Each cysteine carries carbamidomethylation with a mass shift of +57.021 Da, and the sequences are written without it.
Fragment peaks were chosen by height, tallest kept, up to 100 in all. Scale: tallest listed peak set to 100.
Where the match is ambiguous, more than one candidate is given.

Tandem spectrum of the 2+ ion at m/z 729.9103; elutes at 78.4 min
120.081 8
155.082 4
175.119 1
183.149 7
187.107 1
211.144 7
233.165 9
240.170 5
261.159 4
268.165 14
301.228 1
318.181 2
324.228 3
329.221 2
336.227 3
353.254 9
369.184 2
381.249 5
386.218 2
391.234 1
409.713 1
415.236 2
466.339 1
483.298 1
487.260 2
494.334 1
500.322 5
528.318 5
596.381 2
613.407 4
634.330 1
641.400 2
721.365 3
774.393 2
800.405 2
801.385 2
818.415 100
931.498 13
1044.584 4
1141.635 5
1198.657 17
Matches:
  FLGPIIPSFTPNR: very strong
Explained intensity: 89%
Bonds covered: 10 of 12
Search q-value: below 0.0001
Source protein: Glutamine amidotransferase type-2 domain-containing protein (SMACR_03956, A0A8S9A494)
Position in protein: 364-376
Precursor neutral mass: 1457.806 Da
Labelled peaks:
mz,ion
120.081,immonium F
155.082,int. GP
175.119,y(1)+
183.149,int. PI-CO
211.144,int. PI
233.165,a(2)+
261.159,b(2)+
268.165,int. LGP
318.181,b(3)+
324.228,int. PII
369.184,y(3)-NH3+
381.249,int. LGPI
386.218,y(3)+
409.713,y(7)++
415.236,b(4)+
487.260,y(4)+
500.322,a(5)+
528.318,b(5)+
613.407,a(6)+
634.330,y(5)+
641.400,b(6)+
721.365,y(6)+
800.405,y(7)-H2O+
801.385,y(7)-NH3+
818.415,y(7)+
931.498,y(8)+
1044.584,y(9)+
1141.635,y(10)+
1198.657,y(11)+

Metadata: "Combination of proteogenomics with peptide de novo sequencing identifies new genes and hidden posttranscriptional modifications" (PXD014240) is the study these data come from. The material is from Sordaria macrospora. Digest: trypsin.